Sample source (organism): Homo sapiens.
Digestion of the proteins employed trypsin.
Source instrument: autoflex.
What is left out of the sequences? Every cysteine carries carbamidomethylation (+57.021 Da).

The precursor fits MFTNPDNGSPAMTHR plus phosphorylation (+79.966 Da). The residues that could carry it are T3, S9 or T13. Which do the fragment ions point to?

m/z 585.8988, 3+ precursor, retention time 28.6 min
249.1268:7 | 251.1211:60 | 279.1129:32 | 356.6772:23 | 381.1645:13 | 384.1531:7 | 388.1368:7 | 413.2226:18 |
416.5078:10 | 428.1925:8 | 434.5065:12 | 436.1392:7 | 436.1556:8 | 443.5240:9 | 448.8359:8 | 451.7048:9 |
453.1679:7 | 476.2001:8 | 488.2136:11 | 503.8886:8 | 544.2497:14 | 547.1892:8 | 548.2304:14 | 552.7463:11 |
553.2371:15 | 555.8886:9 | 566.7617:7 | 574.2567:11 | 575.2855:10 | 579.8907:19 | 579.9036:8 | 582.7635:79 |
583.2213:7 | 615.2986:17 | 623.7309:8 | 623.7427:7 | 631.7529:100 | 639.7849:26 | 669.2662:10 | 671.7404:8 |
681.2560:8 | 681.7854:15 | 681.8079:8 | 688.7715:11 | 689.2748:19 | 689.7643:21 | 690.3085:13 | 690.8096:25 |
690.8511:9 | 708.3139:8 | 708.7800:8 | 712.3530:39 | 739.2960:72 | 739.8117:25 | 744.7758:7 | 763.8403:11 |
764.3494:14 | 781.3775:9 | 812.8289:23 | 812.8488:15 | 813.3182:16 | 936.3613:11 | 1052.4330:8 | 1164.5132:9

ion(s): y6++ at 356.6772, y3 at 413.2226 and y6 at 712.3530 | fits: S9 | does not fit: T13. Compatible with y11++ at 631.7529, y12++ at 688.7715 and y8 at 936.3613: S9. Not compatible: T3. Result: site S9, MFTNPDNGS(+79.97)PAMTHR.

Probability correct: 99%
Identified fragments:
251.1211: a2
279.1129: b2
356.6772: y6++
413.2226: y3
476.2001: b4-H2O
553.2371: precursor-H3PO4+++
579.9036: precursor-H2O+++
582.7635: y11-H3PO4++
583.2213: y10++
615.2986: y5
631.7529: y11++
639.7849: y12-H3PO4++
688.7715: y12++
690.3085: y13-H3PO4++
712.3530: y6
739.2960: y13++
763.8403: y14-H3PO4++
781.3775: y7-H3PO4
812.8289: y14++
936.3613: y8
1164.5132: y11-H3PO4